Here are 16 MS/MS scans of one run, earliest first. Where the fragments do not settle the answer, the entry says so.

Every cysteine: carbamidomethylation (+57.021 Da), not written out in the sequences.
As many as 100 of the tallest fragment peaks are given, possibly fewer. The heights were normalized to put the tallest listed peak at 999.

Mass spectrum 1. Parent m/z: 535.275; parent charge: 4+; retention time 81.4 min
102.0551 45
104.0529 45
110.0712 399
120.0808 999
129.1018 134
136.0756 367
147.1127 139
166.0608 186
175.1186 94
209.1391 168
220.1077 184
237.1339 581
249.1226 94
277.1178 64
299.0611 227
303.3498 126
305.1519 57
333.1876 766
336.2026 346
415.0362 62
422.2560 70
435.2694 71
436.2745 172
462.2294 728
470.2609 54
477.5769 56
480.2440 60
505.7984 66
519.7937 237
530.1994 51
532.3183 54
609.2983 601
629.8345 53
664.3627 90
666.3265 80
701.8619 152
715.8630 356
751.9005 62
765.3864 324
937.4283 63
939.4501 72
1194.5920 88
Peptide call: VHVLTHTLHYGN[Deamidated]GVFEGTR
How sure: 0.90
Mods: deamidation on N12; Theoretical neutral mass: 2137.0705 Da; Protein: Branched-chain-amino-acid aminotransferase (ilvE, B9L6G0); Order not fixed by the main ion series: V1-H2, L4-H9, G17-T18
What each peak is:
120.0808	imm F
333.1876	y(3)
462.2294	y(4)
609.2983	y(5)
237.1339	b(2)
110.0712	imm H
136.0756	imm Y
715.8630	b(13)^2
336.2026	b(3)
765.3864	y(7)
519.7937	b(9)^2
209.1391	a(2)
175.1186	y(1)
249.1226	internal-FE-CO
277.1178	internal-FE
937.4283	y(9)
305.1519	y(5)^2
477.5769	b(13)^3
532.3183	b(5)-H2O
629.8345	b(11)^2
102.0551	imm E

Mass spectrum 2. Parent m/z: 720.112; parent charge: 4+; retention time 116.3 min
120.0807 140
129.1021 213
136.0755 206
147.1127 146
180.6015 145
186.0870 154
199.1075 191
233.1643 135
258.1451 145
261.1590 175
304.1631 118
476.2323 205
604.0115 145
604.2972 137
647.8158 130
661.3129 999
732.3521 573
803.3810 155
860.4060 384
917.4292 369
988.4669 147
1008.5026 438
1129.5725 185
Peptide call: LFEEKFDVSAQPTVVAGAAGGAAGGAGE[Methyl]EK
How sure: 0.30
Other contenders: LFEEKFDVSAQPTVVAGAAGGAAGGAGEE[Methyl]K (prob. 0.05)
Too few site-determining ions to place the modification firmly.
What each peak is (top candidate):
661.3129	y(7)
732.3521	y(8)
1008.5026	b(8)
860.4060	y(10)
917.4292	y(11)
129.1021	y(1)-H2O
476.2323	y(4)
199.1075	internal-PT
261.1590	b(2)
803.3810	y(9)
186.0870	internal-AGG
988.4669	y(12)
147.1127	y(1)
258.1451	y(2)-H2O
120.0807	imm F
604.2972	y(6)
233.1643	a(2)
647.8158	b(11)^2

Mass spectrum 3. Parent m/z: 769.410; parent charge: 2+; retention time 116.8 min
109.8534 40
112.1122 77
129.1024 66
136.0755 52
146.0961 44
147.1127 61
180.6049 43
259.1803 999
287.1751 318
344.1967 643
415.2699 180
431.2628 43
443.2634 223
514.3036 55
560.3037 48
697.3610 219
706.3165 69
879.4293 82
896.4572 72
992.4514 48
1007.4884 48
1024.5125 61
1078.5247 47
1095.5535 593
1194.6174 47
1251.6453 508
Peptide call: [Delta:H(2)C(2)]-FLGVAQQAHEGNLK
How sure: 0.90
Mods: an acetaldehyde adduct on the N-terminus; Theoretical neutral mass: 1536.8049 Da; Protein: N-terminal methylation (NAMH_1133, B9LA71); Order not fixed by the main ion series: F1-L2, Q7-A8, G11-L13
What each peak is:
259.1803	a(2)
344.1967	b(3)
1095.5535	y(10)
1251.6453	y(12)
287.1751	b(2)
443.2634	b(4)
697.3610	y(6)
415.2699	a(4)
879.4293	y(8)-NH3
896.4572	y(8)
129.1024	y(1)-H2O
1024.5125	y(9)
147.1127	y(1)
514.3036	b(5)
560.3037	y(5)
1007.4884	y(9)-NH3
1078.5247	y(10)-NH3
1194.6174	y(11)
146.0961	a(1)
431.2628	y(4)

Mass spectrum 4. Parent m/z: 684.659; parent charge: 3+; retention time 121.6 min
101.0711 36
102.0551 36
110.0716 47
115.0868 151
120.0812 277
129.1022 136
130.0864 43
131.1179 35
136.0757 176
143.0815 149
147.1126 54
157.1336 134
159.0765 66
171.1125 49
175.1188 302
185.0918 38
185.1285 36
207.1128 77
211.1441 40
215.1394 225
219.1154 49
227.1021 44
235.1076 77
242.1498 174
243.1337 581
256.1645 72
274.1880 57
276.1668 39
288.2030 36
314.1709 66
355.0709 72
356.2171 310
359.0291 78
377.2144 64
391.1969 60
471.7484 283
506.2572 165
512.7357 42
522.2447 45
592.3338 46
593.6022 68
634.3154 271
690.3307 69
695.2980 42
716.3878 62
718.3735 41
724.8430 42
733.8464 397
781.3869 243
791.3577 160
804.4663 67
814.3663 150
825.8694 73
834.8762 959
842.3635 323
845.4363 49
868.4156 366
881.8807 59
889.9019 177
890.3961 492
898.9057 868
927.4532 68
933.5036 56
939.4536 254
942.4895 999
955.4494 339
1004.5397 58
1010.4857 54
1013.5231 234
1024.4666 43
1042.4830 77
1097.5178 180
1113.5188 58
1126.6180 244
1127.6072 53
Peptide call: AAIQSDSFISAASFQETTR, carrying a sodium ion in place of a proton (+21.982 Da) at an undetermined site
How sure: 0.90
Protein: DNA-directed RNA polymerase subunit beta' (rpoC, B9L7J7)
What each peak is:
834.8762	y(15)^2
898.9057	y(16)^2
890.3961	y(16)-NH3^2
868.4156	y(7)
955.4494	b(9)
842.3635	b(8)
175.1188	y(1)
120.0812	imm F
634.3154	y(5)
939.4536	y(8)
781.3869	y(6)
1097.5178	y(10)
889.9019	y(16)-H2O^2
242.1498	internal-IQ
506.2572	y(4)
791.3577	y(14)^2
115.0868	a(2)
814.3663	a(8)
143.0815	b(2)
157.1336	internal-AI-CO
235.1076	internal-SF
1042.4830	b(10)
207.1128	internal-SF-CO
825.8694	y(15)-H2O^2
256.1645	b(3)
927.4532	a(9)
159.0765	internal-SA
377.2144	y(3)
391.1969	y(6)^2
1113.5188	b(11)
1010.4857	y(9)
1024.4666	b(10)-H2O
695.2980	b(7)
276.1668	y(2)
102.0551	imm E
101.0711	imm Q
185.1285	internal-AI

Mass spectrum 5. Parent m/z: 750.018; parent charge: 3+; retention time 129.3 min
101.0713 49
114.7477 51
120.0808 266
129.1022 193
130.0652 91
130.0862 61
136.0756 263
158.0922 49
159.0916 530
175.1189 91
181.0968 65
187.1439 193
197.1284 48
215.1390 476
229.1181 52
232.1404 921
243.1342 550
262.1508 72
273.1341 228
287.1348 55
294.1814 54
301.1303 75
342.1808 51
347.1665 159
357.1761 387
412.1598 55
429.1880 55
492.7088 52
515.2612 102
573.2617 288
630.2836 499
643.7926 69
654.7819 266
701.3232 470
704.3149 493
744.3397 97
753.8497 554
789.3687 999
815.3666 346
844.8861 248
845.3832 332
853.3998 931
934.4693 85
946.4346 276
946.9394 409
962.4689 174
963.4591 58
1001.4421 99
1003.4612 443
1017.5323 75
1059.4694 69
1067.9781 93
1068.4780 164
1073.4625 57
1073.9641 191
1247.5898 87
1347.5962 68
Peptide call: unknown

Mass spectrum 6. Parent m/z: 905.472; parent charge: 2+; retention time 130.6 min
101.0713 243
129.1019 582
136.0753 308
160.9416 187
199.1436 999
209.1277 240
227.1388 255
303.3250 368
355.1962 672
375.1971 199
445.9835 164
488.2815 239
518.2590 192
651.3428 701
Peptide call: [Acetyl]-AIQYTQDALIYLNNK
How sure: 0.40
What each peak is:
199.1436	a(2)
651.3428	y(5)
355.1962	b(3)
129.1019	y(1)-H2O
136.0753	imm Y
227.1388	b(2)
101.0713	imm Q
209.1277	b(2)-H2O
488.2815	y(4)
375.1971	y(3)
518.2590	b(4)

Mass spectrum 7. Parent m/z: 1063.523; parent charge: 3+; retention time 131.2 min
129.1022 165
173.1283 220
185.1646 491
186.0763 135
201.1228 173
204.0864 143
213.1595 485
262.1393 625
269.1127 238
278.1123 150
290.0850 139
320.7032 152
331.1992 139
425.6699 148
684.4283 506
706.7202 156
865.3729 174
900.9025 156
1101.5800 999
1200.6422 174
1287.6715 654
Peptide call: IVYNEDELKAYM[Oxidation]DEAVSVSNESPVLIDK at M+2
How sure: 0.90
Mods: oxidation on M12; Theoretical neutral mass: 3185.5326 Da; Protein: Carbamoyl phosphate synthase large chain (carB, B9L7I5); Order not fixed by the main ion series: I1-V2, Y3-A15, S19-S22, P23-I26, D27-K28
What each peak is:
1101.5800	y(10)
1287.6715	y(12)
262.1393	y(2)
684.4283	y(6)
185.1646	a(2)
213.1595	b(2)
1200.6422	y(11)
129.1022	y(1)-H2O
900.9025	b(15)^2
278.1123	internal-YN

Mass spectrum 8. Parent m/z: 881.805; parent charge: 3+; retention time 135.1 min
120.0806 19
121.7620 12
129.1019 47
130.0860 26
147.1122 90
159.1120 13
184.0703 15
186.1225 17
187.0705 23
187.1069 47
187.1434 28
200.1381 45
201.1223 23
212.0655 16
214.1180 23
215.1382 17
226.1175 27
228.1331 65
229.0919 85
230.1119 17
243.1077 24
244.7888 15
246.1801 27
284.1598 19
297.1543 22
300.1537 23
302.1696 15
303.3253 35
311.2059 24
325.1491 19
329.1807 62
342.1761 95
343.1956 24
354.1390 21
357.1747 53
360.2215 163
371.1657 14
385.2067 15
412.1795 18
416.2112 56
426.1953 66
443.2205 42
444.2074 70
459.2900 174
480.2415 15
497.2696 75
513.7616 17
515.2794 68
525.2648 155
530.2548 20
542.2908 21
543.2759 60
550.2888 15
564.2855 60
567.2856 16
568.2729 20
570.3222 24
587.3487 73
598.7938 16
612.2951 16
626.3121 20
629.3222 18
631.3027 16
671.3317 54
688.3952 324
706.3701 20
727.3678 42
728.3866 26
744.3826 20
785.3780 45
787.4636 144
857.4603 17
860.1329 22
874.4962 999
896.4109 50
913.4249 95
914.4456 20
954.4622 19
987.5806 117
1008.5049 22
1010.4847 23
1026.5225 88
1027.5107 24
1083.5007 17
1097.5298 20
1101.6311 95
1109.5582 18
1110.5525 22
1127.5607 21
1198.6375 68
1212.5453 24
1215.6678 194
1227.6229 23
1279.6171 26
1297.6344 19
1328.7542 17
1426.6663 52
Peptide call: ADIGSVQNQLVSTIN[Deamidated]NISVTQVNVK at M+1
How sure: 0.45
Other contenders: ADIGSVQNQLVSTINNISVTQVNVK at M+2 (prob. 0.20); ADIGSVQNQ[Deamidated]LVSTINNISVTQVNVK at M+1 (prob. 0.15); ADIGSVQN[Deamidated]QLVSTINNISVTQVNVK at M+1 (prob. 0.05)
A deamidated peptide is hard to tell from a heavier isotope of the unmodified one.
Protein: Flagellin (NAMH_1611, B9L6L0)
What each peak is (top candidate):
874.4962	y(8)
688.3952	y(6)
459.2900	y(4)
360.2215	y(3)
525.2648	b(6)-H2O
787.4636	y(7)
987.5806	y(9)
913.4249	b(9)
1101.6311	y(10)
342.1761	internal-VQN
147.1122	y(1)
1026.5225	b(10)
587.3487	y(5)
444.2074	b(5)
1198.6375	y(11)-H2O
515.2794	a(6)
426.1953	b(5)-H2O
228.1331	internal-VQ
329.1807	a(4)
543.2759	b(6)
416.2112	a(5)
671.3317	b(7)
357.1747	b(4)
896.4109	b(9)-NH3
129.1019	y(1)-H2O
187.1069	internal-SV
200.1381	internal-VQ-CO
785.3780	b(8)
443.2205	internal-TQVN
187.1434	internal-TI-CO
246.1801	y(2)
130.0860	y(1)-NH3
570.3222	y(5)-NH3
243.1077	internal-QN
343.1956	y(3)-NH3
201.1223	internal-IS
187.0705	b(2)
214.1180	internal-VN
300.1537	b(3)
1008.5049	b(10)-H2O
284.1598	internal-STI-H2O
230.1119	internal-TQ
186.1225	internal-VN-CO
215.1382	internal-TI
302.1696	internal-STI
371.1657	internal-QNQ
159.1120	internal-SV-CO

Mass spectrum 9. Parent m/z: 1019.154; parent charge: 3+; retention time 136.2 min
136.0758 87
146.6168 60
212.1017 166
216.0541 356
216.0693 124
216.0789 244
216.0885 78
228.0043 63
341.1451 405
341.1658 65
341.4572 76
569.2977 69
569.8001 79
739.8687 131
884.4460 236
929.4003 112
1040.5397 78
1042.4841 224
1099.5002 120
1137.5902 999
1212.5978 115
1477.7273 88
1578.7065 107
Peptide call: SLM[Oxidation]DEHSLIGLSYDPNEPGIYQGVFEK at M+1
How sure: 0.90
Mods: oxidation on M3; Theoretical neutral mass: 3053.4328 Da; Protein: ATP-grasp domain-containing protein (NAMH_0703, B9L906); Order not fixed by the main ion series: S1-L8, S12-D14, P15-E17, G19-K27
What each peak is:
1137.5902	y(10)
341.1451	internal-PNE
1042.4841	b(9)
212.1017	internal-PN
1099.5002	b(10)
1212.5978	b(11)
929.4003	b(8)
1477.7273	y(13)
136.0758	imm Y
569.8001	y(10)^2+i
1040.5397	y(9)
569.2977	y(10)^2

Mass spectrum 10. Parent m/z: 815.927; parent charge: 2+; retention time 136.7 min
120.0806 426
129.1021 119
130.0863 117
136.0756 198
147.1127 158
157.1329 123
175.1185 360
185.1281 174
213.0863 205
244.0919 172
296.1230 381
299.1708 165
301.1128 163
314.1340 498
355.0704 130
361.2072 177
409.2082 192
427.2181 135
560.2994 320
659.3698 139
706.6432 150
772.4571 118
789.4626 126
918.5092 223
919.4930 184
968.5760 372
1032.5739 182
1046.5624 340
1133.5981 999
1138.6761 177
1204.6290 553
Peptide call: [Delta:H(2)C(2)]-DATLASGAEMITVAVR
How sure: 0.80
What each peak is:
1133.5981	y(11)
1204.6290	y(12)
314.1340	b(3)
296.1230	b(3)-H2O
175.1185	y(1)
1046.5624	y(10)
918.5092	y(8)
213.0863	b(2)
409.2082	b(4)-H2O
185.1281	internal-LA
427.2181	b(4)
789.4626	y(7)
157.1329	internal-LA-CO

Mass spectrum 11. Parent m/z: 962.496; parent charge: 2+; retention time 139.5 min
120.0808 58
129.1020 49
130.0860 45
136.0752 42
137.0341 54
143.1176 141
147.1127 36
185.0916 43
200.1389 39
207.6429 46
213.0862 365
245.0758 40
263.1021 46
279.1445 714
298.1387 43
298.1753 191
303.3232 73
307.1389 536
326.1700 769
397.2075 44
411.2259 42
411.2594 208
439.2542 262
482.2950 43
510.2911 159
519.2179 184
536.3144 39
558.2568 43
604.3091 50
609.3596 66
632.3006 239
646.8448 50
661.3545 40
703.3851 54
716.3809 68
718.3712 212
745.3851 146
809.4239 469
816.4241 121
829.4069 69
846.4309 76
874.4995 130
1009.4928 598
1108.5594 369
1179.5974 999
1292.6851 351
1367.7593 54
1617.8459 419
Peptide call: unassigned

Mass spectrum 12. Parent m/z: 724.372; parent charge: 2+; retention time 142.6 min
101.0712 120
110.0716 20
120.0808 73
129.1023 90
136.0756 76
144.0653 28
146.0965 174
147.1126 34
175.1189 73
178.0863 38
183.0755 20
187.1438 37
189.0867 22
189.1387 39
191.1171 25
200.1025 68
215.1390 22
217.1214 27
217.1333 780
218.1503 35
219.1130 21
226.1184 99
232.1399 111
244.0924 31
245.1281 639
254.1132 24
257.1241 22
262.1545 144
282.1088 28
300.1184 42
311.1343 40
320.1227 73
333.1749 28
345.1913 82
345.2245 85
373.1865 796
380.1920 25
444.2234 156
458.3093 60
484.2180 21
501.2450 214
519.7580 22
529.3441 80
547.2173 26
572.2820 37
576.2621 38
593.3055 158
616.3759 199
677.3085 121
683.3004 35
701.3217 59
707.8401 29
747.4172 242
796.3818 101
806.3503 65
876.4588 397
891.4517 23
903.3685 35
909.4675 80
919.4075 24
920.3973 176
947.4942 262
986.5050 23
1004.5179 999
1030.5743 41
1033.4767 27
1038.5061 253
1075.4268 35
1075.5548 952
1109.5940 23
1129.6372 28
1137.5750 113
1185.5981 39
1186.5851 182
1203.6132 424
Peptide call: [Delta:H(2)C(2)]-FAQAGAEMSALLGR
How sure: 0.85
Mods: an acetaldehyde adduct on the N-terminus; Theoretical neutral mass: 1446.7289 Da; Protein: ATP synthase subunit beta (atpD, B9L7Y7); Order not fixed by the main ion series: F1-A2
What each peak is:
1004.5179	y(10)
1075.5548	y(11)
373.1865	b(3)
217.1333	a(2)
245.1281	b(2)
1203.6132	y(12)
876.4588	y(8)
947.4942	y(9)
747.4172	y(7)
501.2450	b(5)
616.3759	y(6)
1186.5851	y(12)-NH3
146.0965	a(1)
593.3055	y(12)-H2O^2
444.2234	b(4)
101.0712	imm Q
232.1399	y(2)
345.2245	y(3)
345.1913	a(3)
529.3441	y(5)
120.0808	imm F
175.1189	y(1)
200.1025	internal-AQ
458.3093	y(4)
701.3217	b(7)
1185.5981	y(12)-H2O
572.2820	b(6)
986.5050	y(10)-H2O
257.1241	internal-QAG
484.2180	b(5)-NH3

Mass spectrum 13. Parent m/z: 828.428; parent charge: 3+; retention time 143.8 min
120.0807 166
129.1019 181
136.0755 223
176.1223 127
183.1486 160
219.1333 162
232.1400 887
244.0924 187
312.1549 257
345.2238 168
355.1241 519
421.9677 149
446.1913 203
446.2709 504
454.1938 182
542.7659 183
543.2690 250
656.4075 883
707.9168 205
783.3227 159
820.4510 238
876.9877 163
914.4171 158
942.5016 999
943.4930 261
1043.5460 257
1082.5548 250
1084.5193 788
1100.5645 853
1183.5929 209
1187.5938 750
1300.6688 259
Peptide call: EGADVGGGASILGVLSGTN[Deamidated]GNPITIGR
How sure: 0.75
Other contenders: EGADVGGGASILGVLSGTNGN[Deamidated]PITIGR (prob. 0.15)
Too few site-determining ions to place the modification firmly.
Protein: Tetrahydrodipicolinate N-succinyltransferase (NAMH_1583, B9L6I2)
What each peak is (top candidate):
942.5016	y(9)
232.1400	y(2)
656.4075	y(6)
1100.5645	y(11)
1084.5193	b(13)
1187.5938	y(12)
355.1241	b(4)-H2O
446.2709	y(4)
1043.5460	y(10)
1082.5548	y(11)-H2O
1183.5929	b(14)
244.0924	internal-GAD
454.1938	b(5)-H2O
345.2238	y(3)
783.3227	b(10)-H2O
914.4171	b(11)

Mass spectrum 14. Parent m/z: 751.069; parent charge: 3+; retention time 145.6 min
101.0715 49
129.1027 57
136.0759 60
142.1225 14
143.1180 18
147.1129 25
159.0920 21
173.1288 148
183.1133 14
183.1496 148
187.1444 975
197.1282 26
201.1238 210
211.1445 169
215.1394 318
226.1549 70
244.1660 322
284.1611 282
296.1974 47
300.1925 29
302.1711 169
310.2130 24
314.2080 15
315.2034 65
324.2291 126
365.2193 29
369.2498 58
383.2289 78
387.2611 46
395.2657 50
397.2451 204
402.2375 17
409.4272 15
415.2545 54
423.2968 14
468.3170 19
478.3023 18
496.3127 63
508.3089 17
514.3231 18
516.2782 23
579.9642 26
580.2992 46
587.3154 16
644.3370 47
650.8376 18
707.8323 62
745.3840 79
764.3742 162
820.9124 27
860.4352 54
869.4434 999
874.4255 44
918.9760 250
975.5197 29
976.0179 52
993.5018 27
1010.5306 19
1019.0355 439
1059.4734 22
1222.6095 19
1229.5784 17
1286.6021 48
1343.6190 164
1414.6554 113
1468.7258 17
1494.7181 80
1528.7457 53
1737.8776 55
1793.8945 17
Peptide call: TLSIVPLLAGGGLYETGAGGSAPK, carrying a sodium ion in place of a proton (+21.982 Da) at an undetermined site
How sure: 0.90
Protein: Isocitrate dehydrogenase [NADP] (NAMH_1235, B9L5J0)
What each peak is:
869.4434	y(19)^2
187.1444	a(2)
1019.0355	y(22)^2
244.1660	y(2)
215.1394	b(2)
284.1611	b(3)-H2O
918.9760	y(20)^2
201.1238	internal-LS
397.2451	b(4)-H2O
302.1711	b(3)
211.1445	internal-PL
1343.6190	y(15)
764.3742	y(17)^2
173.1288	internal-LS-CO
183.1496	internal-PL-CO
324.2291	internal-PLL
1414.6554	y(16)
745.3840	y(9)
226.1549	y(2)-H2O
315.2034	y(3)
496.3127	b(5)-H2O
707.8323	y(16)^2
136.0759	imm Y
129.1027	y(1)-H2O
1737.8776	y(19)
415.2545	b(4)
860.4352	y(19)-H2O^2
976.0179	y(21)^2+i
395.2657	internal-PLLA
1286.6021	y(14)
296.1974	internal-LSI-H2O
644.3370	y(8)
387.2611	a(4)
300.1925	internal-SIV
975.5197	y(21)^2
820.9124	y(18)^2
197.1282	b(2)-H2O
147.1129	y(1)
310.2130	internal-IVP
516.2782	y(6)
1059.4734	y(11)
1010.5306	y(22)-NH3^2
514.3231	b(5)
1229.5784	y(13)
402.2375	y(4)
587.3154	y(7)
314.2080	internal-LSI
423.2968	internal-IVPL
183.1133	internal-LS-H2O

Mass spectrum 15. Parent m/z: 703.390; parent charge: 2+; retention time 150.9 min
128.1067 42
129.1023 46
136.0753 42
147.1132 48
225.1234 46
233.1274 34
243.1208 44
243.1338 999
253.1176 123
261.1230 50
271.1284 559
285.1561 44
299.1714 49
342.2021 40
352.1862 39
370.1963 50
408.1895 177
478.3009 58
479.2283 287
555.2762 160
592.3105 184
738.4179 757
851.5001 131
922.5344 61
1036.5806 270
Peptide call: [Acetyl]-DLVNAIPYFAIK
How sure: 0.80
What each peak is:
243.1338	a(2)
738.4179	y(6)
271.1284	b(2)
479.2283	internal-PYFA
1036.5806	y(9)
592.3105	internal-PYFAI
408.1895	internal-PYF
555.2762	b(5)
851.5001	y(7)
253.1176	b(2)-H2O
922.5344	y(8)
478.3009	y(4)
370.1963	b(3)
261.1230	internal-PY
299.1714	internal-NAI
147.1132	y(1)
129.1023	y(1)-H2O
285.1561	internal-VNA
136.0753	imm Y
342.2021	a(3)
352.1862	b(3)-H2O
233.1274	internal-PY-CO

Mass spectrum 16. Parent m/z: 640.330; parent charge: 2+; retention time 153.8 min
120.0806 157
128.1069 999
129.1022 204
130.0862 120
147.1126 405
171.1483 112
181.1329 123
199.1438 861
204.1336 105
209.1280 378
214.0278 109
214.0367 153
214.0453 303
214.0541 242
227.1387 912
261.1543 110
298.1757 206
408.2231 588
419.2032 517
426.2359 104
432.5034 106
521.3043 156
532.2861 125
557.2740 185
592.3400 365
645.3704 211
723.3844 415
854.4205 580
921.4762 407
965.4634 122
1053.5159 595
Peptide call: [Acetyl]-IAAQMMAIFGGK
How sure: 0.85
Mods: acetylation on the N-terminus; Theoretical neutral mass: 1278.6465 Da; Protein: Quinone-reactive Ni/Fe-hydrogenase large chain (NAMH_0575, B9L8N3); Order not fixed by the main ion series: I1-A2
What each peak is:
128.1069	a(1)
227.1387	b(2)
199.1438	a(2)
1053.5159	y(10)
408.2231	y(4)
854.4205	y(8)
419.2032	y(8)-NH3^2
723.3844	y(7)
147.1126	y(1)
209.1280	b(2)-H2O
592.3400	y(6)
298.1757	b(3)
129.1022	y(1)-H2O
557.2740	b(5)
120.0806	imm F
521.3043	y(5)
965.4634	y(9)-NH3
130.0862	y(1)-NH3
261.1543	y(3)
204.1336	y(2)
426.2359	b(4)

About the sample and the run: Sample source (organism): Nautilia sp. PV-1. Recorded for this sample: strain: PV-1; material: cells; genome: NZ_CP026530. The enzyme used for digestion was trypsin. MS used: Q Exactive HF.